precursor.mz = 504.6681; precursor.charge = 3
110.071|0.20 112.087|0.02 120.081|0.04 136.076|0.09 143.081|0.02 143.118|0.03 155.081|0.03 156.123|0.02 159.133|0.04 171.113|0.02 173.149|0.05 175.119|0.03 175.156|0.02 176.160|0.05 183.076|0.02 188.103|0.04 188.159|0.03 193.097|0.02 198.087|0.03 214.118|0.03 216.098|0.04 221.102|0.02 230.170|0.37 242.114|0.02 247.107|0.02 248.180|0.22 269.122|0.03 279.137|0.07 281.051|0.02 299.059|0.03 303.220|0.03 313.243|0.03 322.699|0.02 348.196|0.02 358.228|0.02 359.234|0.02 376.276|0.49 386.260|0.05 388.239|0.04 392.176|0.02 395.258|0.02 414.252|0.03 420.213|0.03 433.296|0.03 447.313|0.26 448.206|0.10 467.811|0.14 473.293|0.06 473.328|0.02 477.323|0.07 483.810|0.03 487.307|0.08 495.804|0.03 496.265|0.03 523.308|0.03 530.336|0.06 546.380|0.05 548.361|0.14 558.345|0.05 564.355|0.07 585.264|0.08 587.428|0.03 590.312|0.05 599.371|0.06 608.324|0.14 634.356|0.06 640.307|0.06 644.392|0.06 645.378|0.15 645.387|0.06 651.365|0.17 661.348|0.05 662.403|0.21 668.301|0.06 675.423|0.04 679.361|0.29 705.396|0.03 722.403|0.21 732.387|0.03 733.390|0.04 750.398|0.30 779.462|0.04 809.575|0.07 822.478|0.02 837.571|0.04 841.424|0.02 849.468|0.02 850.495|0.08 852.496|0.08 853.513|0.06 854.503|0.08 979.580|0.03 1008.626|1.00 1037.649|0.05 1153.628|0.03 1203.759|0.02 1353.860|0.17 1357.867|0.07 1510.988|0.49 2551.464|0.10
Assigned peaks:
376.276: y1
230.170: cleaved tag
110.071: imm(H)
809.575: a3
1037.649: b5
546.380: y3
675.423: y4
837.571: b3
483.810: b4++
587.428: b1
Interpretation: (+229.16)-K(+229.16)LHEAVK(+229.16)
Confidence in the match: 0.90
Could also be: -
Precursor error: +1.4 ppm
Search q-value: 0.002
Organism: Mus musculus
Neutral mass: 1510.982 Da
Order taken from the database: L2-H3

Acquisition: Sample species: Mus musculus. The study develops SICyLIA-TMT, which labels reduced and reversibly oxidised cysteines with light and heavy iodoacetamide and multiplexes samples with TMT, optionally adding a carrier channel of heavy-labelled peptides. This part analyses liver lysates from obese ob/ob (leptin-deficient) mice and lean wild-type controls on an Orbitrap Astral, to compare with an earlier instrument. Each run holds all TMT-labelled samples mixed together. enzyme=trypsin. The instrument used was Orbitrap Astral. Note that fragments of known charge are reported as if singly charged.